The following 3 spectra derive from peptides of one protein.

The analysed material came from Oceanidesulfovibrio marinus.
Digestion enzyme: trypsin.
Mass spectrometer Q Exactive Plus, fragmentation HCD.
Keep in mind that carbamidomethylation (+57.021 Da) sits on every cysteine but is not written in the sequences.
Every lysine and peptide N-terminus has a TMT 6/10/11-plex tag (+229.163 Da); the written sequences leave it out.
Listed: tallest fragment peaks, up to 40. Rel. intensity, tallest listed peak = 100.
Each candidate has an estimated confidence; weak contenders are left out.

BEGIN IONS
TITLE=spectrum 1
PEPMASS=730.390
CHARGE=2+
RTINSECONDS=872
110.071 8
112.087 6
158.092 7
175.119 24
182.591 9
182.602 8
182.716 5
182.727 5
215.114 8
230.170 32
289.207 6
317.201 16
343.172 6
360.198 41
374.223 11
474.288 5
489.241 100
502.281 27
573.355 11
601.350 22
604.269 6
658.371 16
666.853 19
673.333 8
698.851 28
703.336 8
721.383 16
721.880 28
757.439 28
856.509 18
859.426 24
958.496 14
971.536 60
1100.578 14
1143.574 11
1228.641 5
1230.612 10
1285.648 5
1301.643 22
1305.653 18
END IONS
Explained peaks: y4 489.241 | b8 971.536 | y3 360.198 | cleaved tag 230.170 | precursor-17^2 721.880 | b6 757.439 | b3 502.281 | y1 175.119 | y8 859.426 | b4 601.350 | b7 856.509 | b5 658.371 | b1 317.201 | precursor-18^2 721.383 | b9 1100.578 | y9 958.496 | b2 374.223 | a4 573.355 | y11 1143.574 | y2-17 215.114 | y6 703.336 | y1-17 158.092 | y3-17 343.172 | a1 289.207 | imm. R-17 112.087 | y5 604.269 | b10 1228.641 | a3 474.288 | b11 1285.648
Plausible peptides:
1. SGQVGVVDEQGR, 0.99

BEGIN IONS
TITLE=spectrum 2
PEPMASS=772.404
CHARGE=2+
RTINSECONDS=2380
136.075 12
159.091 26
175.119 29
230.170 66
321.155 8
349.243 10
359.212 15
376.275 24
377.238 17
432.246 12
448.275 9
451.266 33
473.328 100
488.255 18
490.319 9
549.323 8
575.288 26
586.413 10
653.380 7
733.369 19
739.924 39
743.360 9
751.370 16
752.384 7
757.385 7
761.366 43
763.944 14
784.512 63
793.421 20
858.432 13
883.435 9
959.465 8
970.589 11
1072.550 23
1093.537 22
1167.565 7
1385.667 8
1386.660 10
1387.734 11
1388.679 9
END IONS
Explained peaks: cleaved tag 230.170 | y3 451.266 | y1 175.119 | b8 1093.537 | y6 793.421 | b5-18 733.369 | b1 377.238 | imm. Y 136.075 | a1 349.243 | b2 448.275 | y2-17 321.155 | b3 549.323 | y10 1167.565
Plausible peptides:
1. FATSDLNDLYR, 0.99
Likely co-fragmented peptide: EESWPTLPK (2+, m/z 772.94): y1 376.275 | y2 473.328 | b2 488.255 | b3 575.288 | y3 586.413 | b4 761.366 | y5 784.512 | b6 959.465 | y6 970.589 | b7 1072.550

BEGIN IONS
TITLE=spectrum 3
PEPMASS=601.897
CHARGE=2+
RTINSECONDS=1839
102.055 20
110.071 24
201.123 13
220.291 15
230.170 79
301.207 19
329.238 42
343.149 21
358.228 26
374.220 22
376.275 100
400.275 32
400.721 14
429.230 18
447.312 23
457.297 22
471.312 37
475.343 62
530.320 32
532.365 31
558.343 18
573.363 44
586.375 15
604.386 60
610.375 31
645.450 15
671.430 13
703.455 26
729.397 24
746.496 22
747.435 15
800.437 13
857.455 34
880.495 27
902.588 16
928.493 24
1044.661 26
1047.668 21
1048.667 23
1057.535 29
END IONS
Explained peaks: y1 376.275 | cleaved tag 230.170 | y2 475.343 | y3 532.365 | b2 358.228 | b3 457.297 | y5 746.496 | b1 301.207 | b4 558.343 | y7 902.588 | y4 645.450 | b5 671.430
Plausible peptides:
1. AGVTIGVK, 0.99

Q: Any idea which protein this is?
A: DNA-directed RNA polymerase subunit beta' (rpoC, A0A6P1ZI03).

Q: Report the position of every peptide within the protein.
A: FATSDLNDLYR (266-276), AGVTIGVK (628-635), SGQVGVVDEQGR (973-984).

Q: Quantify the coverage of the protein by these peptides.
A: Out of 1384 residues, 31; that is 2%.